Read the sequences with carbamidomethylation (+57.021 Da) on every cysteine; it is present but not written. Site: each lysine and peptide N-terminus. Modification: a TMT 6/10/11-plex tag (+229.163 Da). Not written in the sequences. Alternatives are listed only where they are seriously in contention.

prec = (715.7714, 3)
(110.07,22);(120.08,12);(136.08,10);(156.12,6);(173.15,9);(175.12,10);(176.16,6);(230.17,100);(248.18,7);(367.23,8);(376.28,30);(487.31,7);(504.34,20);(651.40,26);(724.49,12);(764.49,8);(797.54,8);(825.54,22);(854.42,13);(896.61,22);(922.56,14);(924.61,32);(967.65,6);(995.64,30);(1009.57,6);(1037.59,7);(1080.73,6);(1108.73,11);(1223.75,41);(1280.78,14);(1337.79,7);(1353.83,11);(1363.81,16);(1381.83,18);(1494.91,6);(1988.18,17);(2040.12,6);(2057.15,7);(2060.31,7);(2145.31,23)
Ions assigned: 110.07 imm. H, 120.08 imm. F, 230.17 intact tag, 367.23 b1, 376.28 y1, 487.31 y2-NH3, 504.34 y2, 651.40 y3, 724.49 b2, 764.49 y4, 797.54 a3, 825.54 b3, 896.61 a4, 922.56 y6, 924.61 b4, 967.65 a5, 995.64 b5, 1037.59 y7, 1080.73 a6, 1108.73 b6, 1223.75 b7, 1280.78 b8, 1353.83 a9, 1363.81 b9-H2O, 1381.83 b9, 1494.91 b10, 2145.31 parent
Likeliest peptide: HKTVALDGTLFQK (99%)
Modifications: only the fixed ones
Elemental formula: C90[13C]12H168N21[15N]3O25
Theoretical neutral mass: 2144.2926 Da
Share of listed intensity explained: 83%
Bonds covered: 12 of 12
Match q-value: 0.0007
From protein: Structural maintenance of chromosomes protein 1A (SMC1A, Q14683)
Location: 636-648
Species: Homo sapiens
Residues the ladder does not order: none

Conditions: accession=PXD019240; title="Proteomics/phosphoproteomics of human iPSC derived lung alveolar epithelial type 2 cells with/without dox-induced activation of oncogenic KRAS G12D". Species of origin: Homo sapiens. Experimental condition: strain: iPSC line with NKX2-1 GFP and SFTPC tdTomato reporters; material: iPSC-derived alveolar epithelial type 2 cells; genotype: doxycycline-inducible KRAS G12D in AAVS1; extract: whole proteome; tmt mix: doxycycline vs vehicle. Proteins were cut into peptides with trypsin. MS instrument: Q Exactive HF-X. The software merged each recognised isotope cluster into one peak at charge 1.